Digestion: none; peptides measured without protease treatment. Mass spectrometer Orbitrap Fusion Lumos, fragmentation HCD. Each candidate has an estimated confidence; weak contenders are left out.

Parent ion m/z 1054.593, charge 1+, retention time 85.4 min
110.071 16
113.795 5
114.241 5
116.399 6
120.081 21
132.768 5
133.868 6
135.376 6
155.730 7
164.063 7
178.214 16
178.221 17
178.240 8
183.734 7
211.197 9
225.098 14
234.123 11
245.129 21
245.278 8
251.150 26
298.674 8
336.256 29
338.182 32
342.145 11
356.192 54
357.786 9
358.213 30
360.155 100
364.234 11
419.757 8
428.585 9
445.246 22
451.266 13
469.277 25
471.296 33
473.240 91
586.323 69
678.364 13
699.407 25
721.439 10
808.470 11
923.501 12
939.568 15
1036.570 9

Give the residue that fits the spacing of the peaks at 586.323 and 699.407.
The gap is 113.084, which matches leucine or isoleucine (L/I), residue mass 113.084.

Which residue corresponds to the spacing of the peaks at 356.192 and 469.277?
The gap amounts to 113.085; the matching residue is leucine or isoleucine (L/I) at residue mass 113.084.

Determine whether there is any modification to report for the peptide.
The answer is no.

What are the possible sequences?
DPFIIIHSI
Confidence: 0.99
Not ruled out: none close

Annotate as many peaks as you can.
b3 = 360.155 | b4 = 473.240 | b5 = 586.323 | y3 = 356.192 | internal PFII = 471.296 | y3-H2O = 338.182 | internal PFI = 358.213 | internal IH = 251.150 | y4 = 469.277 | b6 = 699.407 | a4 = 445.246 | internal PF = 245.129 | immonium F = 120.081 | immonium H = 110.071 | y8 = 939.568 | internal HS = 225.098 | y4-H2O = 451.266 | b8 = 923.501 | internal IIH = 364.234 | internal PFIIIH = 721.439

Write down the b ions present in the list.
b3, b4, b5, b6 and b8.

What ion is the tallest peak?
You are looking at b3 at m/z 360.155, which corresponds to the first 3 residues (DPF), charge 1+.

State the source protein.
NudC domain-containing protein 1 (NUDCD1, Q96RS6), residues 162 to 170.